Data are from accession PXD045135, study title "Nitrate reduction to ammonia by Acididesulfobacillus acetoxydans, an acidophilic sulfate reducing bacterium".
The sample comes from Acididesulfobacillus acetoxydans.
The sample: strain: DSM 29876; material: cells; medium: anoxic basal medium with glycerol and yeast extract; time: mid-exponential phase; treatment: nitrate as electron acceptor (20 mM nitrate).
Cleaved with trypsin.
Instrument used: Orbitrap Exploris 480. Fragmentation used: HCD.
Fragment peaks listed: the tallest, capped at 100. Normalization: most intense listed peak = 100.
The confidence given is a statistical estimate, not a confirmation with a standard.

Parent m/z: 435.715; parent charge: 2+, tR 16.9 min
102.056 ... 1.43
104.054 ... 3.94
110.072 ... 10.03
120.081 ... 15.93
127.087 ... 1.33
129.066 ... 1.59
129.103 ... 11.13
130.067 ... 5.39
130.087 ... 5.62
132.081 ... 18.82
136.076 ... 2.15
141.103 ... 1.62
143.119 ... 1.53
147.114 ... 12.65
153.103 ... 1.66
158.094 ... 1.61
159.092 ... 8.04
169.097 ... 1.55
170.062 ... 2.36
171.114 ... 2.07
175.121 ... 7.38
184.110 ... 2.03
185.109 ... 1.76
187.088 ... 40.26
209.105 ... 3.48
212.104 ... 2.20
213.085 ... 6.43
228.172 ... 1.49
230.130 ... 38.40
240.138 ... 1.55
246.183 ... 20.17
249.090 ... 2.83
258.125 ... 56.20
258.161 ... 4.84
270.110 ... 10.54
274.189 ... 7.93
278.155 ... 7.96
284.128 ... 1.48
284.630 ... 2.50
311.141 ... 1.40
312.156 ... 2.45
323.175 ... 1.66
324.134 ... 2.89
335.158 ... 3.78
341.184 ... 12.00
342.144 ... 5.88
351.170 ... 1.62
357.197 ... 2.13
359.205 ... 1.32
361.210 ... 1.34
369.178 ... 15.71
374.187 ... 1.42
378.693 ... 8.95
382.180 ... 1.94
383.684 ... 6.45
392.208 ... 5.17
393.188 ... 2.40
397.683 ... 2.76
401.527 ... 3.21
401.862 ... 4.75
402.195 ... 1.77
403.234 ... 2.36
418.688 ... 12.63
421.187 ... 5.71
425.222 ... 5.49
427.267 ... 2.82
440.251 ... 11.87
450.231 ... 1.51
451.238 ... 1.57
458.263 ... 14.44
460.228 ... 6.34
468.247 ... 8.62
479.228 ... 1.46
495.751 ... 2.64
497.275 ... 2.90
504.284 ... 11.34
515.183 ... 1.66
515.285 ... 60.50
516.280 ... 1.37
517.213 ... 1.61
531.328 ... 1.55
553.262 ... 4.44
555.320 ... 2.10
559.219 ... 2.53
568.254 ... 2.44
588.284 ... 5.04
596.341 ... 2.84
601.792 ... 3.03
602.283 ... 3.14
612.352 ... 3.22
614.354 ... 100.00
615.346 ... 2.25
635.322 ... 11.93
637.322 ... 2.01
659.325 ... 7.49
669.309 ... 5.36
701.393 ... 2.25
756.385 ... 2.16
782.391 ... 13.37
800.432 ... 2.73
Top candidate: NPAYFMK
Certainty: fairly confident, 90%
Bonds covered: 6 of 6
From protein: Periplasmic dipeptide transport protein (DEACI_3319, A0A8S0X6L4)
Protein positions: 243-249
Species: Acididesulfobacillus acetoxydans
Observed mass: 869.415 Da
Labelled peaks:
ion	m/z
immonium F	120.081
y(1)	147.114
y(1)-H2O	129.103
y(6)++	378.693
y(2)	278.155
y(5)	659.325
y(1)-NH3	130.087
y(3)	425.222
y(4)	588.284
immonium M	104.054
b(2)	212.104
y(6)	756.385
immonium Y	136.076
a(2)	184.110
Probably mixed in: AWVGPDVK, charge 2, m/z 436.24; its peaks: y(2) 246.183, b(2) 258.125, b(3) 357.197, y(3) 361.210, y(4) 458.263, y(5) 515.285, y(6) 614.354, y(7) 800.432